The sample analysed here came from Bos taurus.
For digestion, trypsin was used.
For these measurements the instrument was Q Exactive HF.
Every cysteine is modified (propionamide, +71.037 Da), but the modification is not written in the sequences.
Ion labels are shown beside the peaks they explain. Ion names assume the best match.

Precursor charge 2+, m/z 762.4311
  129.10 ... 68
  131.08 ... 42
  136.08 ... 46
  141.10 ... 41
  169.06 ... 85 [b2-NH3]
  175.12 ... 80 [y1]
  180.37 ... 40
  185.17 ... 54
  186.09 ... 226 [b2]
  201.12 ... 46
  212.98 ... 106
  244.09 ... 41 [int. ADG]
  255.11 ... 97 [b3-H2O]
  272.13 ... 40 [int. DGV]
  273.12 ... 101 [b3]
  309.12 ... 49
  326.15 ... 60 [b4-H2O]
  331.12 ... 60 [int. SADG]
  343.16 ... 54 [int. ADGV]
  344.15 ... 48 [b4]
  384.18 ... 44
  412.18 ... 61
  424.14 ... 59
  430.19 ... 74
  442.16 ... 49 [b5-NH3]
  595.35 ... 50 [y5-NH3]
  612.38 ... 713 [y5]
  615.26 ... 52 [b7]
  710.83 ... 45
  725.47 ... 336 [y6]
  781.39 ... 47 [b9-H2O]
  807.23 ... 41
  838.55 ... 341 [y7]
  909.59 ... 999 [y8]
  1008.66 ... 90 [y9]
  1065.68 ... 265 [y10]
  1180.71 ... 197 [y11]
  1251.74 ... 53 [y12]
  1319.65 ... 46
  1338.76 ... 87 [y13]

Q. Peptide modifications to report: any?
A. The answer is no.

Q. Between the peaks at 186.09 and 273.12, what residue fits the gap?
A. A difference of 87.03 is observed; it matches serine (S), residue mass 87.03.

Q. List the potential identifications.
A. GQSADGVAIIPVLQR
P(correct): 0.99

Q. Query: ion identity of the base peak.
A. m/z: 909.59 | Ion: y8 | Description: the last 8 residues (AIIPVLQR), charge 1+

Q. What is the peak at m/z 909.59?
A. m/z 909.59 is due to y8, that is, the last 8 residues (AIIPVLQR), charge 1+.